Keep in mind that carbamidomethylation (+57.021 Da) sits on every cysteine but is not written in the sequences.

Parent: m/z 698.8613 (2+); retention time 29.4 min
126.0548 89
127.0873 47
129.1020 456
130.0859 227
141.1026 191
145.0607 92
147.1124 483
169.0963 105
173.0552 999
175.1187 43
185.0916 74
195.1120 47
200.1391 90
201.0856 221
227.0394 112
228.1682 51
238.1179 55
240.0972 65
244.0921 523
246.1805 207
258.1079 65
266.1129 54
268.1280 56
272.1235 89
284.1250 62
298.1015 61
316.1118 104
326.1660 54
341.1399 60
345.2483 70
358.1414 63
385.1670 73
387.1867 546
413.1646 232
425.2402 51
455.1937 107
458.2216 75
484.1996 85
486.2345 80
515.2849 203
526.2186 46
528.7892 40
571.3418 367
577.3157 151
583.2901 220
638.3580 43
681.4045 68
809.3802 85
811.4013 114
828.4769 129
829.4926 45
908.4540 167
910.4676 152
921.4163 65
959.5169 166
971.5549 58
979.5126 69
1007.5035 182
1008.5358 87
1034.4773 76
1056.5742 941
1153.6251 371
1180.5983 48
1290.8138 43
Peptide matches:
- (+43.01)-EAPPMEKPEVVK | 0.90
Elemental formula: C61H101N15O20S
Theoretical neutral mass: 1395.7068 Da
Species: Homo sapiens
Precursor neutral mass: 1395.708 Da
Labelled peaks: 147.1124 (y1 +K), 246.1805 (y2 +V), 345.2483 (y3 +V), 571.3418 (y5 +PE), 828.4769 (y7 +EK), 959.5169 (y8 +M), 1056.5742 (y9 +P), 528.7892 (y9^2+), 1153.6251 (y10 +P), 577.3157 (y10^2+), 173.0552 (b1 +(+43.01)-E), 244.0921 (b2 +A), 129.1020 (y1-18), 130.0859 (y1-17), 228.1682 (y2-18), 145.0607 (a1), 141.1026 (internal AP-28), 169.0963 (internal AP), 195.1120 (internal PP), 358.1414 (internal PME), 425.2402 (internal PEVV), 455.1937 (internal PPME), 486.2345 (internal PMEK), 583.2901 (internal PPMEK)

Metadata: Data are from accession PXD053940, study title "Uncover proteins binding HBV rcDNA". Origin (species): Homo sapiens. Sample conditions: strain: HepG2-NTCP-K7; material: cell extract; time: 5 min; extract: streptavidin bead pull-down, urea elution. The sample was digested using trypsin. Run on Orbitrap Exploris 480, fragmented with HCD.